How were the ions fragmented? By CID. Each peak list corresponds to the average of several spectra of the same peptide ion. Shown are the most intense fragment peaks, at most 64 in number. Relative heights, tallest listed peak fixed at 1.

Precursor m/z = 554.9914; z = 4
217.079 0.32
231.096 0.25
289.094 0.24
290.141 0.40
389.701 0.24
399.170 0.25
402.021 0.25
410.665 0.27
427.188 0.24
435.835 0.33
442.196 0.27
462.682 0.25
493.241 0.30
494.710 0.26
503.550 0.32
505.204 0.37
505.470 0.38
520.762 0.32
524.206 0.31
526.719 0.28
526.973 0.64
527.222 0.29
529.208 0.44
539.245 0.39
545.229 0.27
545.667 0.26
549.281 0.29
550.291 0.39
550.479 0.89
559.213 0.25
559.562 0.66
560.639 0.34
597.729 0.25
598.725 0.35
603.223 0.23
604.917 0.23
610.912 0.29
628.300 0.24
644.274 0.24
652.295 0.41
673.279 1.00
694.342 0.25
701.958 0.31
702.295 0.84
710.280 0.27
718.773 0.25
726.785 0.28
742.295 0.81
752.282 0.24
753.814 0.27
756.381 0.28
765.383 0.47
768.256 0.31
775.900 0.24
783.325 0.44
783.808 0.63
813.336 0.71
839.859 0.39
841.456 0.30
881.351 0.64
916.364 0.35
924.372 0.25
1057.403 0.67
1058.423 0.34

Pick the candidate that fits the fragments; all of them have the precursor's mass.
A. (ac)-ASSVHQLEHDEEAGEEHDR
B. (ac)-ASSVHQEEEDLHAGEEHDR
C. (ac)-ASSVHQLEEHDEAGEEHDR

Which one? C, (ac)-ASSVHQLEEHDEAGEEHDR. Match counts for b and y ions: 9 for A, 7 for B and 12 for C.

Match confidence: 99%
Fragment matches: y2+ 290.141 | y3+ 427.188 | y8-H2O++ 462.682 | y18++++ 526.719 | y18++++ isotope 526.973 | y18++++ 2nd isotope 527.222 | y9++ 529.208 | prec-H2O++++ 550.479 | y10++ 597.729 | y15+++ 610.912 | b6+ 652.295 | y18+++ 701.958 | y12++ 726.785 | y6+ 742.295 | b7+ 765.383 | y13++ 783.325 | y7+ 813.336 | y8-H2O+ 924.372 | y9+ 1057.403 | y9+ isotope 1058.423